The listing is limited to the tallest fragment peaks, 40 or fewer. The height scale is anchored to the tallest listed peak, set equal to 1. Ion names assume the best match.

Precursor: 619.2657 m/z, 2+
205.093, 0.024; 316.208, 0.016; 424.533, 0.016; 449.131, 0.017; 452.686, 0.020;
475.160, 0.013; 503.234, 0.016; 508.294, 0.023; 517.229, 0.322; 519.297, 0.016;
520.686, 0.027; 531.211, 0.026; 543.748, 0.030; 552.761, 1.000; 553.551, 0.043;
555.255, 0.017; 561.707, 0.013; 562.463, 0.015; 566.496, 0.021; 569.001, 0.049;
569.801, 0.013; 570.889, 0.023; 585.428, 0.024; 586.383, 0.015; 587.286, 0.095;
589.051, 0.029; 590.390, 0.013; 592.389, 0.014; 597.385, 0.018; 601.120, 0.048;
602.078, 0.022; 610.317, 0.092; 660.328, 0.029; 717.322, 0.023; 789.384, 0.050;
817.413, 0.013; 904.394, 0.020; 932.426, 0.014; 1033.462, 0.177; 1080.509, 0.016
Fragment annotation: 660.328 = b4, 789.384 = b5 +E, 904.394 = b6 +D, 1033.462 = b7 +E
Best hit: (+229.16)-TAEEEDEAD (very likely)
Modified residues: a TMT 6/10/11-plex tag on the N-terminus
Chemical formula: C46[13C]4H77N10[15N]O25
Mass error: -2.3 ppm
Intensity explained: 11%
Bonds covered: 4 of 8
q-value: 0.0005
Protein's organism: Rattus norvegicus
Cleavage: one end was not made by the enzyme
Residues whose order the peaks leave open: T1-E4, A8-D9

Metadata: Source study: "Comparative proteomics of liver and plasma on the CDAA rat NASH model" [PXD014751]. Source species: Rattus norvegicus. Sample conditions: strain: Han Wistar (RjHan:WI); time: 12 weeks on diet; diet: CDAA and CSAA animals mixed in one TMT plex. Digest: trypsin. Fragmentation was carried out by CID, with Orbitrap Fusion Lumos as the instrument.